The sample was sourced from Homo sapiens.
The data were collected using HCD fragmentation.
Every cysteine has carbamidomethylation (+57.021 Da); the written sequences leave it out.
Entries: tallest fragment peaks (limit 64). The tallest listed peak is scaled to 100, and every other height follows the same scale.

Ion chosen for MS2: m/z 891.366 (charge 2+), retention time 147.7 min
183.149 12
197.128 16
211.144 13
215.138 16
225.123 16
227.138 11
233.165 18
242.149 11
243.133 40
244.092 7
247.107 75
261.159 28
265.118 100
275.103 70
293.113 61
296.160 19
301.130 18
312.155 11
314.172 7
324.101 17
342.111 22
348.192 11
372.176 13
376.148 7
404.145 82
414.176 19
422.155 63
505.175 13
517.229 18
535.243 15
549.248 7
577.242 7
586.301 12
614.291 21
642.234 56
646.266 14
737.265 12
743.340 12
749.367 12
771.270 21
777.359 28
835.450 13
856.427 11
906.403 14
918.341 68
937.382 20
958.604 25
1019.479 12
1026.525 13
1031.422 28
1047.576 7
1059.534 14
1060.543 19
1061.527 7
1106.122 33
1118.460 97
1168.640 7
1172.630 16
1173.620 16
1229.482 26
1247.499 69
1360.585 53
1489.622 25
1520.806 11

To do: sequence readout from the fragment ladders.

Precursor neutral mass is 1780.717 Da (m/z 891.366, charge state 2+).

Stepping through the y ions from the C-terminus, beginning from water plus a proton (19.018):
y2 342.111: +323.093 = maybe C(+57.02) + Y; order not shown
y3 505.175: +163.064 = Y
y4 642.234: +137.059 = H
y5 771.270: +129.036 = E
y6 918.341: +147.071 = F
y7 1031.422: +113.081 = L/I
y8 1118.460: +87.038 = S
y9 1247.499: +129.039 = E
y10 1360.585: +113.086 = L/I
y11 1489.622: +129.037 = E
Beyond the last y ion, up to the whole peptide (MH+): 292.10 = maybe E + Y; order not shown

In the b series, reading runs from the N-terminus and begins at a proton (1.007):
b2 293.113: +292.106 = maybe E + Y; order not shown
b3 422.155: +129.042 = E
b4 535.243: +113.088 = L/I

Reading, N- to C-terminus: [292.106 Da]ELESLFEHY[323.093 Da] (unresolved stretches are given as masses). I and L are not distinguished.

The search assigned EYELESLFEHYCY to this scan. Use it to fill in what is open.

- EY: calculated 292.106, observed 292.106
- C[Carbamidomethyl]Y: calculated 323.094, observed 323.093
The peptide's calculated mass is 1780.729 Da.

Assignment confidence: very likely
What each peak is:
| m/z | ion |
|---|---|
| 265.12 | a2 |
| 1118.46 | y8 |
| 404.15 | b3-18 |
| 275.10 | b2-18 |
| 1247.50 | y9 |
| 918.34 | y6 |
| 422.16 | b3 |
| 293.11 | b2 |
| 642.23 | y4 |
| 1360.59 | y10 |
| 243.13 | internal-EL |
| 261.16 | internal-LF |
| 1031.42 | y7 |
| 1229.48 | y9-18 |
| 1489.62 | y11 |
| 342.11 | y2 |
| 771.27 | y5 |
| 414.18 | internal-FEH |
| 301.13 | internal-HY |
| 233.17 | internal-LF-28 |
| 517.23 | b4-18 |
| 324.10 | y2-18 |
| 215.14 | internal-EL-28 |
| 225.12 | internal-EL-18 |
| 535.24 | b4 |
| 646.27 | b5-18 |
| 505.18 | y3 |
| 372.18 | internal-ELE |
| 348.19 | internal-SLF |
| 577.24 | internal-FEHY |